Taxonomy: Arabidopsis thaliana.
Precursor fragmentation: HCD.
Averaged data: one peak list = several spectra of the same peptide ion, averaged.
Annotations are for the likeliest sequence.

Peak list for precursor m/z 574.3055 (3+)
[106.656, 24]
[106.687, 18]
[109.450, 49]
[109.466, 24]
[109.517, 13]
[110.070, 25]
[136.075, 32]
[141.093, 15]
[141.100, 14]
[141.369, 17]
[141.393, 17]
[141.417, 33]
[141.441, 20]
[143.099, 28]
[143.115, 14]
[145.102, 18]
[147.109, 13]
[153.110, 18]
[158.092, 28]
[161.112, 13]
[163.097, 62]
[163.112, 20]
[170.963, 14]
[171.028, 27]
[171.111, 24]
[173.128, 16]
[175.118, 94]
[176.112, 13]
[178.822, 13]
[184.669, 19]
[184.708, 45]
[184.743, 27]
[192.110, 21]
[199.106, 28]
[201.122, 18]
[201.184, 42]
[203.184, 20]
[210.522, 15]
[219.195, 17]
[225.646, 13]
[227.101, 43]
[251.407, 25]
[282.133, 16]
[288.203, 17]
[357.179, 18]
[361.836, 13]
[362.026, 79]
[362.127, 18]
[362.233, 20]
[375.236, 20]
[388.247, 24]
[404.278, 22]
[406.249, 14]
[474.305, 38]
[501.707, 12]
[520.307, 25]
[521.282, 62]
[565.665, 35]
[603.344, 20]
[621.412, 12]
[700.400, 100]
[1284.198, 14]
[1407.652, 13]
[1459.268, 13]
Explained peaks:
y1 +R 175.12
y2 +I 288.20
y3 +S 375.24
y4 +V 474.31
y5 +E 603.34
y6 +P 700.40
b2 +(+304.21)-TN(+0.98) 521.28
y1-17 158.09
Peptide matches:
* (+304.21)-TN(+0.98)PTTSNPEVSIR, 0.80
* (+304.21)-TNPTTSN(+0.98)PEVSIR, 0.15
Too few site-determining ions to place the modification firmly.